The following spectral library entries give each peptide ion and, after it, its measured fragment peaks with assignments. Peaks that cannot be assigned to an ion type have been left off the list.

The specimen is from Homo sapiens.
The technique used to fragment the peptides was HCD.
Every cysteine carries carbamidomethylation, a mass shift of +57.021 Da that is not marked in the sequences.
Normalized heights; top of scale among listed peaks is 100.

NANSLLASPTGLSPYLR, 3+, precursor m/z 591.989
136.076 26 immonium Y
158.093 48 a2+
171.113 21 int(GL)
173.129 25 int(SL-CO)
175.119 37 y1+
186.088 38 b2+
199.108 7 int(PT)
201.124 21 int(SL)
274.664 28 y4++
300.130 8 b3+
315.167 17 int(NSL)
318.181 9 y5++
456.246 8 int(PTGLS)
500.245 9 b5+
502.284 47 y9++
548.320 96 y4+
596.303 9 b6-NH3+
613.329 17 b6+
635.352 100 y5+
667.345 16 b7-NH3+
748.436 24 y6+
753.398 8 b8-H2O+
805.462 92 y7+
906.509 47 y8+
985.548 27 y9-H2O+
1003.560 57 y9+
1072.580 9 y10-H2O+
1090.593 19 y10+
1143.619 10 y11-H2O+
How sure: secure